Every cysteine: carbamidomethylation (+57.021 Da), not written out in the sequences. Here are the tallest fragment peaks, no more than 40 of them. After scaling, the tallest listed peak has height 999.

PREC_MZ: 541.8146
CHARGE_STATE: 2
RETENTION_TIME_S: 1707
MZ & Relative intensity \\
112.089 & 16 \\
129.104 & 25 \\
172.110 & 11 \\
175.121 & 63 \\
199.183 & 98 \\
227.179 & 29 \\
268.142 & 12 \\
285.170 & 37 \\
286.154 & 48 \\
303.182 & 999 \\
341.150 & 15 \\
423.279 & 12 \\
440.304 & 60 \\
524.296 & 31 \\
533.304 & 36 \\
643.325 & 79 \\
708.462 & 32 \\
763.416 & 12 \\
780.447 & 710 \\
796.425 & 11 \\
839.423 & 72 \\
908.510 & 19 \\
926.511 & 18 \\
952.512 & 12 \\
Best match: LIGRPQDQR, probability 99%
PTMs: none
Formula: C45H79N17O14
Bonds covered: 4 of 8
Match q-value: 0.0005
Protein match: Large ribosomal subunit protein uL30 (rpmD, A0A1D2L5G8)
Position in protein: 13-21
Peak labels: 112.089 = imm. R-NH3, 175.121 = y1, 199.183 = a2, 227.179 = b2, 285.170 = y2-H2O, 286.154 = y2-NH3, 303.182 = y2, 341.150 = internal-PQD, 423.279 = b4-NH3, 440.304 = b4, 533.304 = precursor-NH3 2+, 643.325 = y5, 763.416 = b7-NH3, 780.447 = b7, 839.423 = y7-NH3, 908.510 = b8, 952.512 = y8-NH3

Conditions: The sample: material: bacterial cells; medium: meat simulation medium; time: exponential growth phase. Cleaved with trypsin. Acquired on Q Exactive HF-X with HCD.